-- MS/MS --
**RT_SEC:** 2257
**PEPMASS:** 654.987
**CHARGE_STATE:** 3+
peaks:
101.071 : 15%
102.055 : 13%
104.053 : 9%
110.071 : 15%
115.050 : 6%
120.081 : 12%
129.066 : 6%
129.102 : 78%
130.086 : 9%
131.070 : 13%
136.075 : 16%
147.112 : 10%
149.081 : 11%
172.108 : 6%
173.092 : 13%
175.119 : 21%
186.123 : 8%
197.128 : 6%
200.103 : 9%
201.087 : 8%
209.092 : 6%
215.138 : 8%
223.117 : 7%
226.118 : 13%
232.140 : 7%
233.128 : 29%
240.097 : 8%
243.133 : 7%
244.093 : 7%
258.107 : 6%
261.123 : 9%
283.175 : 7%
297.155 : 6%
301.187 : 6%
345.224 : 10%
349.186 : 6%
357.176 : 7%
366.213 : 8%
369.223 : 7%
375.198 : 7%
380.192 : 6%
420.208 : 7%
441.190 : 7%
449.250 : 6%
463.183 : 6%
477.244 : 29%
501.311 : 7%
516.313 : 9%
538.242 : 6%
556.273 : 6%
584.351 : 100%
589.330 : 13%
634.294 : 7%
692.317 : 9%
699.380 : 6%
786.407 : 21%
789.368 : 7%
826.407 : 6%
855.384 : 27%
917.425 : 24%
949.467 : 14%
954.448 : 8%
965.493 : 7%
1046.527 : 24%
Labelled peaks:
ion	m/z
y1	175.12
y5	584.35
y6	699.38
y7	786.41
y8	949.47
y9	1046.53
b4	441.19
b5	538.24
b8	789.37
b9	917.43
int PPPG	349.19
int PPGQ	380.19
int PYSD	463.18
int PPPGQ	477.24
Q immonium	101.07
M immonium	104.05
H immonium	110.07
Y immonium	136.08
Peptide matches:
1. MTAHPPPGQPYSDPALQR (0.99)
Mods: none | Protein: Melanoma inhibitory activity protein 2 (Mia2, Q91ZV0) | Position in protein: 1199-1216 | Protein's organism: Mus musculus | Measured neutral mass: 1961.939 Da | Order not shown by the fragments: M1-H4, P6-G8, P14-Q17
Apparently also in the isolation window: GGELVYTDTEAR, charge 2, m/z 655.81; its peaks: b2 115.05, b3 244.09, b4 357.18, y3 375.20, y6 692.32, y7 855.38, y8 954.45

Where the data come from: The sample was prepared from Mus musculus. Conditions of this sample: strain: Fh1-/- clone 1 cell line; material: cells; genotype: Fh1 knockout; time: 48 hours culture; extract: RIME immunoprecipitation, on-bead tryptic digest. Proteins were subjected to digestion with trypsin. Instrument: Q Exactive HF (fragmentation by HCD).